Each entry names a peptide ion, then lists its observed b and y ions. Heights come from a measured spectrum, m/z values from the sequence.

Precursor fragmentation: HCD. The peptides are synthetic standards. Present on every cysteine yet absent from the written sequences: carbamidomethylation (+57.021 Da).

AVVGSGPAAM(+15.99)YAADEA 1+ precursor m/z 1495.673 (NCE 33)
• 710.383 999 b9
• 857.419 770 b10
• 639.346 707 b8
• 1025.424 551 y10
• 471.256 395 b6
• 1082.446 258 y11
• 786.297 256 y7
• 568.309 235 b7
• 414.235 228 b5
• 327.203 225 b4
• 1020.482 213 b11
• 171.113 172 b2
• 270.181 128 b3

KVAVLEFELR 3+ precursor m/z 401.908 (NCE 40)
• 288.203 999 y2
• 175.119 675 y1
• 564.314 602 y4
• 417.246 548 y3
• 398.276 401 b4
• 693.357 216 y5
• 299.208 141 b3
• 511.360 122 b5
• 228.171 63 b2
• 640.403 32 b6
• 282.661 20 y4++
• 806.441 14 y6

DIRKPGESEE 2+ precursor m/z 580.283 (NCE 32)
• 522.770 999 y9++
• 506.757 383 b9++
• 796.431 228 b7
• 513.314 220 b4
• 647.252 164 y6
• 148.060 130 y1
• 442.235 110 b8++
• 398.719 109 b7++
• 385.219 100 b3
• 1012.506 67 b9
• 931.448 65 y8
• 883.463 61 b8
• 466.228 55 y8++
• 775.347 51 y7
• 364.135 47 y3
• 667.389 37 b6
• 277.103 31 y2
• 229.118 28 b2

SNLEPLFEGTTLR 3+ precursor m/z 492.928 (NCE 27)
• 547.320 999 y5
• 202.082 836 b2
• 676.362 779 y6
• 654.346 612 b6
• 517.287 456 y9++
• 823.431 358 y7
• 444.209 346 b4
• 541.262 260 b5
• 315.166 255 b3
• 175.119 211 y1
• 801.414 189 b7

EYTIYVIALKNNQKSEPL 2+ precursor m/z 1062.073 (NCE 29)
• 229.155 999 y2
• 947.999 605 b16++
• 394.161 551 b3
• 1241.685 500 y11
• 1354.769 462 y12
• 1057.564 337 y9
• 769.377 312 b6
• 507.245 305 b4
• 1170.648 266 y10
• 670.308 250 b5
• 1616.901 215 y14
• 1453.837 214 y13
• 293.113 208 b2
• 929.469 181 y8
• 883.478 172 b15++
• 573.324 156 y5
• 996.525 145 b17++
• 953.498 144 b8
• 1894.991 127 b16
• 882.461 90 b7
• 132.102 81 y1
• 808.954 76 y14++
• 1550.821 61 b13
• 815.426 54 y7
• 916.020 50 y16++
• 1765.948 49 b15
• 727.422 39 y13++
• 358.197 34 y3
• 775.914 33 b13++

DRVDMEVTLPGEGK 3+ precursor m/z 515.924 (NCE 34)
• 487.251 999 y5
• 746.314 444 b6
• 147.113 297 y1
• 486.231 186 b4
• 244.129 179 y5++
• 701.383 157 y7
• 390.198 157 y4
• 617.271 155 b5
• 204.134 116 y2
• 600.335 111 y6
• 845.382 92 b7
• 946.430 68 b8
• 473.719 65 b8++
• 333.177 43 y3
• 800.451 32 y8
• 373.661 29 b6++
• 1059.514 13 b9
• 300.671 10 y6++
• 1060.534 8 y10
• 423.195 8 b7++

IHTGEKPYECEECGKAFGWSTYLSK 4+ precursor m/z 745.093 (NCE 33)
• 251.150 999 b2
• 234.145 397 y2
• 941.473 266 y8
• 698.372 195 y6
• 909.740 185 y23+++
• 1088.541 179 y9
• 347.229 177 y3
• 147.113 167 y1
• 352.198 150 b3
• 1159.578 148 y10
• 1156.504 141 y19++
• 510.292 112 y4
• 884.451 87 y7
• 611.340 72 y5
• 961.924 66 y16++
• 538.262 56 b5
• 817.388 54 y14++
• 666.357 50 b6
• 752.866 47 y13++
• 737.319 44 b12++
• 876.058 39 y22+++
• 845.845 37 b14++
• 1026.446 36 y17++
• 881.909 31 y15++
• 771.338 31 y19+++
• 1344.695 30 y12
• 644.340 28 y11++
• 814.036 26 y20+++
• 926.473 22 b8
• 1107.977 20 y18++
• 945.411 20 b16++
• 1234.536 19 b21++
• 1055.516 16 b9
• 672.798 15 b11++
• 630.610 14 b16+++
• 382.208 14 b7++

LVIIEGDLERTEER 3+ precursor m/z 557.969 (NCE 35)
• 730.373 999 y12++
• 673.831 521 y11++
• 617.289 397 y10++
• 213.160 243 b2
• 466.743 207 y7++
• 552.768 206 y9++
• 304.162 163 y2
• 779.907 109 y13++
• 175.119 101 y1
• 345.680 36 y5++
• 326.244 31 b3
• 534.252 22 y4
• 1233.571 7 y10
• 433.204 7 y3
• 524.257 7 y8++
• 410.201 6 y6++
• 690.353 5 y5
• 932.480 5 y7
• 439.328 4 b4

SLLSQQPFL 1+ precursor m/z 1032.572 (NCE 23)
• 657.357 999 b6
• 376.223 214 y3
• 504.282 181 y4
• 901.478 98 b8
• 529.298 93 b5
• 832.456 83 y7
• 719.372 79 y6

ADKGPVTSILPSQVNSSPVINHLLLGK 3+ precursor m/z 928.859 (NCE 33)
• 1103.693 999 y10
• 982.557 990 b10
• 204.134 621 y2
• 552.350 592 y10++
• 869.473 447 b9
• 317.218 425 y3
• 1391.801 387 y13
• 794.488 345 y7
• 568.309 344 b6
• 430.302 322 y4
• 907.572 294 y8
• 1277.758 275 y12
• 372.188 257 b4
• 1190.726 250 y11
• 680.445 235 y6
• 902.010 216 y17++
• 669.357 215 b7
• 756.389 194 b8
• 543.386 180 y5
• 1294.700 175 b13
• 595.866 162 y11++
• 315.166 144 b3
• 1393.769 143 b14
• 147.113 131 y1
• 754.409 125 b15++
• 540.308 113 b11++
• 1490.869 108 y14
• 1803.012 96 y17
• 1006.641 93 y9
• 958.552 87 y18++
• 697.388 81 b14++
• 696.404 79 y13++
• 1166.642 73 b12
• 647.854 62 b13++
• 491.782 62 b10++
• 435.240 56 b9++
• 745.938 43 y14++
• 454.290 38 y8++
• 1079.609 38 b11
• 378.698 35 b8++
• 187.071 33 b2
• 397.748 33 y7++
• 583.824 32 b12++
• 1235.705 29 y24++
• 1507.812 29 b15
• 939.502 29 b19++
• 1234.679 28 b24++
• 1121.595 27 b22++
• 1705.960 24 y16
• 797.925 23 b16++
• 469.241 21 b5
• 809.967 20 y15++
• 503.824 20 y9++

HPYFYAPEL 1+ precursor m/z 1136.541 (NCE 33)
• 235.119 999 b2
• 358.197 384 y3
• 545.251 220 b4
• 708.314 207 b5
• 398.182 161 b3
• 1005.446 137 b8
• 779.351 130 b6
• 429.234 101 y4

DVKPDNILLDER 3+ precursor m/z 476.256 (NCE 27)
• 532.273 999 y4
• 645.357 703 y5
• 669.320 657 b6
• 304.162 623 y2
• 782.404 396 b7
• 419.188 330 y3
• 323.182 66 y5++
• 175.119 66 y1
• 606.833 54 y10++
• 266.640 48 y4++
• 335.164 47 b6++
• 215.103 43 b2
• 555.277 36 b5
• 895.488 35 b8
• 391.706 20 b7++
• 758.441 18 y6
• 343.198 16 b3
• 542.785 5 y9++
• 448.248 5 b8++
• 872.484 4 y7
• 1084.563 3 y9
• 379.724 3 y6++

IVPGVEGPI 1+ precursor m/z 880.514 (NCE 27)
• 668.361 999 y7
• 229.155 37 y2
• 652.366 35 b7
• 415.219 28 y4
• 286.176 24 y3
• 466.302 23 b5
• 595.345 22 b6
• 767.430 16 y8
• 367.234 15 b4
• 514.287 10 y5
• 213.160 8 b2
• 571.309 6 y6
• 749.419 4 b8

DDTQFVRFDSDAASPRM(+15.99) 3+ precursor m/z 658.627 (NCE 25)
• 757.856 999 y13++
• 577.276 832 y5
• 506.239 755 y4
• 634.788 586 y11++
• 684.322 572 y12++
• 419.207 475 y3
• 648.313 369 y6
• 821.886 354 y14++
• 231.061 275 b2
• 166.053 194 y1
• 872.410 189 y15++
• 850.372 187 y8
• 663.784 178 b11++
• 332.109 168 b3
• 763.340 159 y7
• 699.302 141 b12++
• 607.236 124 b5
• 460.167 116 b4
• 862.405 101 b7
• 253.623 78 y4++
• 706.304 74 b6
• 562.754 73 b9++
• 606.270 72 b10++
• 1124.501 65 b9
• 1009.474 47 b8
• 734.821 44 b13++
• 1112.468 42 y10
• 210.107 37 y3++
• 431.706 37 b7++
• 1211.533 37 b10
• 289.142 34 y5++
• 965.399 34 y9
• 904.914 33 b16++
• 778.337 31 b14++
• 1397.597 25 b12
• 324.660 25 y6++
• 425.690 23 y8++
• 929.923 20 y16++
• 382.174 20 y7++
• 322.154 16 y2
• 556.737 11 y10++